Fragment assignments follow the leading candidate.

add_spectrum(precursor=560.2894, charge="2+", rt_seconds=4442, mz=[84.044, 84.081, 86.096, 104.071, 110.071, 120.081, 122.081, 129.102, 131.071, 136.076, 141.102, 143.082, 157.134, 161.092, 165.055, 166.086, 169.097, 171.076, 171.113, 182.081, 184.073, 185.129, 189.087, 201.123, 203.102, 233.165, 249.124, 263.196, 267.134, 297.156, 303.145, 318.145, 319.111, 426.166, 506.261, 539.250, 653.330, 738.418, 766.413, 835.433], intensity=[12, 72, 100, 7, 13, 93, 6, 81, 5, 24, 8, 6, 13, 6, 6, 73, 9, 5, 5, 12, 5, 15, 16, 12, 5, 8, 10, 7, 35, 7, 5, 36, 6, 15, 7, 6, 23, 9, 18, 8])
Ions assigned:
imm. K-NH3 84.08
imm. L/I 86.10
imm. F 120.08
imm. Y 136.08
internal ST-CO 161.09
y1 166.09
internal ST-H2O 171.08
internal ST 189.09
internal LS 201.12
y2-H2O 249.12
y2 267.13
internal YDF 426.17
b4 506.26
internal YDFL 539.25
b5 653.33
a6 738.42
b6 766.41
b7-H2O 835.43
Putative peptide: KVYDFLSTF
Est. probability: 0.99
Molecular formula: C55H78N10O15
Calculated mass: 1118.5648 Da
Error: -0.5 ppm
Bonds covered: 5 of 8
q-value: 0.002
From protein: Phospholipid transfer protein (PLTP, P55058)
Position in protein: 163-171
Organism: Homo sapiens
Measured neutral mass: 1118.564 Da
Residues the ladder does not order: K1-D4

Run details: Species listed for the study: Homo sapiens and Human immunodeficiency virus 1. Sample conditions: strain: CD4.221-C*12:02; material: B lymphoblastoid cells; treatment: HIV-1 NL4-3 PolV472A infection; genotype: virus Pol V472A mutant; time: 3 days post infection; extract: HLA class I peptides (W6/32 immunoprecipitation); fraction: even fraction pool. Measurement was carried out with no protease digestion. Which instrument? Q Exactive HF.